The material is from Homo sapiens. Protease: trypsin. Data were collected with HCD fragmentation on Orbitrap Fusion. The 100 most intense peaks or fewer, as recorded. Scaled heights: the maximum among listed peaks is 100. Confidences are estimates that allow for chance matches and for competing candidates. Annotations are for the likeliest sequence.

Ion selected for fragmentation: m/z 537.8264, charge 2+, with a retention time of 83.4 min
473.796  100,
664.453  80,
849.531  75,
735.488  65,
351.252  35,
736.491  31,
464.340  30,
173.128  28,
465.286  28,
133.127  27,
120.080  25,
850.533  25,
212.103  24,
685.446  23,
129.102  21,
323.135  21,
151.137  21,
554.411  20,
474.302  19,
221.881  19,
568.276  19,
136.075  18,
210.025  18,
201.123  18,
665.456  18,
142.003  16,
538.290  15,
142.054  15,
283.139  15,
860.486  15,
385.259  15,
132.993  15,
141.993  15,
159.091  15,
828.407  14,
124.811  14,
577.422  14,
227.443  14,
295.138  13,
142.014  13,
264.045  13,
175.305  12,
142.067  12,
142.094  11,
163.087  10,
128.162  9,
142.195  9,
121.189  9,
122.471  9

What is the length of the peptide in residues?
It has 11 residues.

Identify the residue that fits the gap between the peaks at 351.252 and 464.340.
Delta = 113.088; match: leucine or isoleucine (L/I) (residue mass 113.084).

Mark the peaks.
473.796 [y(9)^2]; 664.453 [y(6)]; 849.531 [y(8)]; 735.488 [y(7)]; 351.252 [y(3)]; 736.491 [y(7) isotope]; 464.340 [y(4)]; 173.128 [internal-SI-CO]; 465.286 [y(9)-NH3^2]; 133.127 [y(1)-H2O]; 850.533 [y(8) isotope]; 212.103 [internal-PN]; 323.135 [b(4)-NH3]; 151.137 [y(1)]; 474.302 [y(9)^2 isotope]; 201.123 [internal-SI]; 665.456 [y(6) isotope]; 283.139 [internal-PNA]; 577.422 [y(5)]

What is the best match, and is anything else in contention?
AGPNASIISLK(+4.03)
How sure: 99%

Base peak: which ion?
mz=473.796; ion=y(9)^2; description=the last 9 residues (PNASIISLK), charge 2+

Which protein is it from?
RNA cytidine acetyltransferase (NAT10, Q9H0A0), residues 979 to 989.